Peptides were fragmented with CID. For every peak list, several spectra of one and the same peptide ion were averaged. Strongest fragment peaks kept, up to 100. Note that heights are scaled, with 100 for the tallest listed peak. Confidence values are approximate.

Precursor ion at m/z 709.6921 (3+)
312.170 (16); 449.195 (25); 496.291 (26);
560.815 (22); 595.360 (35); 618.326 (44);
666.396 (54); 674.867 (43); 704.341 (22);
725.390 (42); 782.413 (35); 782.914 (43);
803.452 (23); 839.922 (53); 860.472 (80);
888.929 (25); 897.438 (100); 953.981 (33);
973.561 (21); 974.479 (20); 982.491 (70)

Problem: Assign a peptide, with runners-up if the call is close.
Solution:
#1 YGLDDNTIDFIGHAVALHR - very strong

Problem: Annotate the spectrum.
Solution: y2 at 312.17, b4 at 449.20, y4 at 496.29, y10(2+) at 560.82, y5 at 595.36, y11(2+) at 618.33, y6 at 666.40, y12(2+) at 674.87, y13(2+) at 725.39, y14(2+) at 782.41, y14(2+) 13C at 782.91, y7 at 803.45, y15(2+) at 839.92, y8 at 860.47, y16-NH3(2+) at 888.93, y16(2+) at 897.44, y17(2+) at 953.98, y9 at 973.56, y18(2+) at 982.49

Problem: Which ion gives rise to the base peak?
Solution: What appears at m/z 897.438 is y16(2+), namely the last 16 residues (DDNTIDFIGHAVALHR), charge 2+.